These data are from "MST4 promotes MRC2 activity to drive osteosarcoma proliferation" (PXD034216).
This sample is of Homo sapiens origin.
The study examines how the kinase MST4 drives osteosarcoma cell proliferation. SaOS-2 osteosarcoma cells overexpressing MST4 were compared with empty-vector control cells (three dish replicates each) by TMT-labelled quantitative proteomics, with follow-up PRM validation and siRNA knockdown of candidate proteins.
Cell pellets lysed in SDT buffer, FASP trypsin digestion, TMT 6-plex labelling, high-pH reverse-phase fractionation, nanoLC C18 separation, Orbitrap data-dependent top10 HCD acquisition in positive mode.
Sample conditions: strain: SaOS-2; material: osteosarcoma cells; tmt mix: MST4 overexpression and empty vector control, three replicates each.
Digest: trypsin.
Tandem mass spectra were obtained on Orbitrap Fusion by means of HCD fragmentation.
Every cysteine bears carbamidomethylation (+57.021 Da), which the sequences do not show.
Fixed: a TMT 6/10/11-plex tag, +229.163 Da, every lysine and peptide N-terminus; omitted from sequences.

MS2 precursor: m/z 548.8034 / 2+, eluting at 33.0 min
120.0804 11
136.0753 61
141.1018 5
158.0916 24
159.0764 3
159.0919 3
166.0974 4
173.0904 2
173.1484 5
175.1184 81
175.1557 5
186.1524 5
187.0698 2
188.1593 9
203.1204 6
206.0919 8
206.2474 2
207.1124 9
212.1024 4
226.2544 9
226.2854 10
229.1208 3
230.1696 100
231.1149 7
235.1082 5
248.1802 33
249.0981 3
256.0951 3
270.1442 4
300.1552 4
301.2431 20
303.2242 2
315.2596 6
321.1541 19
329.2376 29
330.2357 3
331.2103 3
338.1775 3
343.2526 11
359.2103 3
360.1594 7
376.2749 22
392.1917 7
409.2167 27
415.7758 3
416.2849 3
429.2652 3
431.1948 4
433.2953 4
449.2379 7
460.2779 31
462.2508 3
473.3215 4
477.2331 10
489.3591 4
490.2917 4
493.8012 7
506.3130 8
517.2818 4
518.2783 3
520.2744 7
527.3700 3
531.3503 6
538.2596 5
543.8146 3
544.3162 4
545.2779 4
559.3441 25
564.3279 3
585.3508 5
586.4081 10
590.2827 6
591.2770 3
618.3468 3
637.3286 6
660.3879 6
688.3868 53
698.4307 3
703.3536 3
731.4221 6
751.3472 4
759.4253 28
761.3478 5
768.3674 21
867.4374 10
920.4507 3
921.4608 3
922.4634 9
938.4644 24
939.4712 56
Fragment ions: 175.1184 = y1 +R; 338.1775 = y2 +Y; 409.2167 = y3 +A; 538.2596 = y4 +E; 637.3286 = y5 +V; 768.3674 = y6 +M; 329.2376 = b1 +V; 460.2779 = b2 +M; 559.3441 = b3 +V; 688.3868 = b4 +E; 759.4253 = b5 +A; 158.0916 = y1-NH3; 321.1541 = y2-NH3; 392.1917 = y3-NH3; 751.3472 = y6-NH3; 301.2431 = a1; 531.3503 = a3; 660.3879 = a4; 203.1204 = int MV-CO; 207.1124 = int AY-CO; 231.1149 = int MV; 235.1082 = int AY; 300.1552 = int VEA; 360.1594 = int MVE; 431.1948 = int MVEA; 136.0753 = immonium Y; 230.1696 = tag ion
Plausible peptides:
* VMVEAYR (prob. 99%)
Chemical formula: C46[13C]4H82N11[15N]O13S
Precursor mass error: -2.5 ppm
Cleavages seen: 6 of 6
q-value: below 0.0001
From protein: Golgin subfamily A member 3 (GOLGA3, Q08378)
Organism: Homo sapiens
Stretches of unproven order: none